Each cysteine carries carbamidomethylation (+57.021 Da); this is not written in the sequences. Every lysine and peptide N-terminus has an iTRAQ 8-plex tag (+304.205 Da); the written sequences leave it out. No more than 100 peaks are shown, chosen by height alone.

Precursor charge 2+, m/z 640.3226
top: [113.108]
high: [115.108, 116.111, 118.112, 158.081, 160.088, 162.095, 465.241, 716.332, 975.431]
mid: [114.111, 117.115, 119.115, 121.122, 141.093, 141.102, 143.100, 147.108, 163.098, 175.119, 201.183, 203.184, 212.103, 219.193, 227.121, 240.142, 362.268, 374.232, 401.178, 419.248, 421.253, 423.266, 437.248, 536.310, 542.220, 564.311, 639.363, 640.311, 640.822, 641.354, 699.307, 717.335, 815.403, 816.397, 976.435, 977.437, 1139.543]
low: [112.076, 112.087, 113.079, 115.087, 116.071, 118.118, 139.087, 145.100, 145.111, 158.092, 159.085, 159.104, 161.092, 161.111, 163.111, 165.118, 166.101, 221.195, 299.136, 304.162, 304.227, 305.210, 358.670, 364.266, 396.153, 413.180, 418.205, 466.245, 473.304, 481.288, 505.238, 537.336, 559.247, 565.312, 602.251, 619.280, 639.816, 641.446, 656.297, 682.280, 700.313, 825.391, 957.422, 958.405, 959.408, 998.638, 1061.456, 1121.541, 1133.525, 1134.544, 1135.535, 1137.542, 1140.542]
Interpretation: CVPNSNER
Estimated probability: 99%
Calculated monoisotopic mass: 1278.6293 Da
Precursor mass error: +1.0 ppm
Backbone bonds with an ion: 7 of 7
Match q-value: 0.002
Measured neutral mass: 1278.631 Da
Order not shown by the fragments: none
Peak assignments: 175.119: y1, 304.162: y2, 418.205: y3, 505.238: y4, 619.280: y5, 716.332: y6, 358.670: y6++, 815.403: y7, 465.241: b1, 564.311: b2, 158.092: y1-NH3, 401.178: y3-NH3, 602.251: y5-NH3, 699.307: y6-NH3, 437.248: a1, 299.136: int(PNS), 413.180: int(PNSN), 542.220: int(PNSNE), 112.087: immonium R-NH3, 113.108: tag reporter, 114.111: tag reporter, 115.108: tag reporter, 116.111: tag reporter, 117.115: tag reporter, 118.112: tag reporter, 118.118: tag reporter, 119.115: tag reporter, 121.122: tag reporter, 466.245: b1 13C, 565.312: b2 13C, 700.313: y6-NH3 13C, 717.335: y6 13C

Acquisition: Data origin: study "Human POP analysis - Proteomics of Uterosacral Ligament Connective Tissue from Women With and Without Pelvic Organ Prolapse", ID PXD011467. organism=Homo sapiens. Sample details: material: uterosacral ligament connective tissue. The digestion used trypsin. The measurements were made on Q Exactive.